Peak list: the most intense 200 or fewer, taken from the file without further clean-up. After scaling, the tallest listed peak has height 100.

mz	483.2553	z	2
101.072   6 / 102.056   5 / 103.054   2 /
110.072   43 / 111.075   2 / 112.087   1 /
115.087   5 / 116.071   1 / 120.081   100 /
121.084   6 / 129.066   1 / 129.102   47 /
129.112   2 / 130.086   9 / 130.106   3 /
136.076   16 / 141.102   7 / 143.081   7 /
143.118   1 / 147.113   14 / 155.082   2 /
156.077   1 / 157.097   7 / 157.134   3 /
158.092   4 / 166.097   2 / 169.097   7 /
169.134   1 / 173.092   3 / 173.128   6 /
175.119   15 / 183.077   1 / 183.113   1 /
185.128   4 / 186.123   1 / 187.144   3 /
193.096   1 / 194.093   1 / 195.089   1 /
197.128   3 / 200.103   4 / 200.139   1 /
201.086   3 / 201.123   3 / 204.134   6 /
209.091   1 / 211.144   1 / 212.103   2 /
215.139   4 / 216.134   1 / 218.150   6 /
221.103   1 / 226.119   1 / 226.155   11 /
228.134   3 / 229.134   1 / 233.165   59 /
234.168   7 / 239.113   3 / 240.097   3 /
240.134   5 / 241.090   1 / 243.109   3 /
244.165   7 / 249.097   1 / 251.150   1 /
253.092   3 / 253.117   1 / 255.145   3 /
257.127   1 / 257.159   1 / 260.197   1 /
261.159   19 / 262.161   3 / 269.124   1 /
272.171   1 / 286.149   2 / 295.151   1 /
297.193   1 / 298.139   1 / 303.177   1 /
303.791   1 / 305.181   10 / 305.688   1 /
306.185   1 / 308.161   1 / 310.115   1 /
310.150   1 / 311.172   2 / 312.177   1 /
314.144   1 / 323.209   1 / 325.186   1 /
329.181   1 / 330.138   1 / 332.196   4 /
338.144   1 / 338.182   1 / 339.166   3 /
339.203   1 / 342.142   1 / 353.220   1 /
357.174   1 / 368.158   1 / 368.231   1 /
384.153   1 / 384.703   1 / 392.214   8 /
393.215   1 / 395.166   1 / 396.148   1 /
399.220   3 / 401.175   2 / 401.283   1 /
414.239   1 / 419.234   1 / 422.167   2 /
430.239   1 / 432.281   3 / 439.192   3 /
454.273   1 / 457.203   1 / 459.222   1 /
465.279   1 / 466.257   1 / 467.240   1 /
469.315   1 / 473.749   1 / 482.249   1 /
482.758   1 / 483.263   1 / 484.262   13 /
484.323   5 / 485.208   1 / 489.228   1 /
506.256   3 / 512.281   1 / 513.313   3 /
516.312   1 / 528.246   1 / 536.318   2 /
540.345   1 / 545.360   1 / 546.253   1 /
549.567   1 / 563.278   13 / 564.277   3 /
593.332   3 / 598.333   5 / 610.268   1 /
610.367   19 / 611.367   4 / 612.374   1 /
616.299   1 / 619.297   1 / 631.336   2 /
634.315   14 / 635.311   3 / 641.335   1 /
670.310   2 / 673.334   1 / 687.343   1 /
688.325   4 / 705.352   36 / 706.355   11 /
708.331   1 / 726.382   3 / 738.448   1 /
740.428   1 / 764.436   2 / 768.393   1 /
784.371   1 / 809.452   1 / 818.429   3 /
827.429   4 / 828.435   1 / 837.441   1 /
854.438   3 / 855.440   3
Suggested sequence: FLAAGNSTGK, high
Theoretical neutral mass: 964.4978 Da | Precursor mass error: -1.8 ppm | Share of listed intensity explained: 54% | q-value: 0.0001 | Neutral mass: 964.496 Da
Fragment assignments: {"120.08": "immonium F", "233.17": "a2", "129.10": "y1-H2O", "705.35": "y8", "261.16": "b2", "634.32": "y7", "147.11": "y1", "563.28": "y6", "706.36": "y8 isotope", "305.18": "y3", "130.09": "y1-NH3", "392.21": "y4", "234.17": "a2 isotope", "143.08": "int. AA", "121.08": "immonium F isotope", "204.13": "y2", "101.07": "int. AG-CO", "115.09": "int. AA-CO", "200.10": "int. AAG", "688.33": "y8-NH3", "332.20": "b3", "185.13": "int. LA", "157.13": "int. LA-CO", "818.43": "y9", "564.28": "y6 isotope", "506.26": "y5", "130.11": "y1-H2O isotope", "262.16": "b2 isotope", "243.11": "int. AGN", "129.07": "int. AG", "314.14": "int. AAGN", "687.34": "y8-H2O", "186.12": "y2-H2O", "616.30": "y7-H2O", "306.19": "y3 isotope", "393.22": "y4 isotope", "546.25": "y6-NH3", "489.23": "y5-NH3", "330.14": "int. AGNS"}

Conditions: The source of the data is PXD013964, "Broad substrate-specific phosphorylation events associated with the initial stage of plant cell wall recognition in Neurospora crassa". organism=Neurospora crassa. The proteins had been digested by trypsin. The spectra were recorded on Q Exactive.